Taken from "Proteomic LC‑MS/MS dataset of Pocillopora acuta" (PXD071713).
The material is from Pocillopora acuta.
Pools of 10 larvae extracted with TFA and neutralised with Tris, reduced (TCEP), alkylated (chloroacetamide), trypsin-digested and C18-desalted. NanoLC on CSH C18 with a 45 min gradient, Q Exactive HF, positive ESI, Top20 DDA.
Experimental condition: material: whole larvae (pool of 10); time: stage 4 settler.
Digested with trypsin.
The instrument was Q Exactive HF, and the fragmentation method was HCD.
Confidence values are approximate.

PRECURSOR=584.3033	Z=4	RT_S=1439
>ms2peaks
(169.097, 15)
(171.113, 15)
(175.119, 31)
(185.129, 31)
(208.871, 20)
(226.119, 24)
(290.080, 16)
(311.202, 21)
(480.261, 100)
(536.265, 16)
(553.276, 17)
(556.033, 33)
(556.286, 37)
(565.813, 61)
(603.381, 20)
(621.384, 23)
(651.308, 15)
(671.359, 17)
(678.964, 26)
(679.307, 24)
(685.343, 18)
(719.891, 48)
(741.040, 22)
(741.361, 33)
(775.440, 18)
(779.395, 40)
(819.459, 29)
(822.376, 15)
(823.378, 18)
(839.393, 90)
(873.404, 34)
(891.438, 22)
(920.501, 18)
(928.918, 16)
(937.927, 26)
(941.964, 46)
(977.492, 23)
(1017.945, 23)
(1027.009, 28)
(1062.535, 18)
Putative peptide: IPAGLTSDRLC(cam)ETTSENTLKK, probability 90%
Modified residues: carbamidomethylation on C11; Precursor error: -2.4 ppm; Matched intensity: 34%; Backbone bonds with an ion: 8 of 20; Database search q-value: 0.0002; Precursor neutral mass: 2333.184 Da
Peak labels:
603.381  y5+
819.459  y7+
920.501  y8+
891.438  y15++
941.964  y16++
1027.009  y18++
1062.535  y19++
741.040  y20+++
556.033  y20++++
839.393  y14-NH3++
226.119  PAG internal
556.286  y20++++ isotope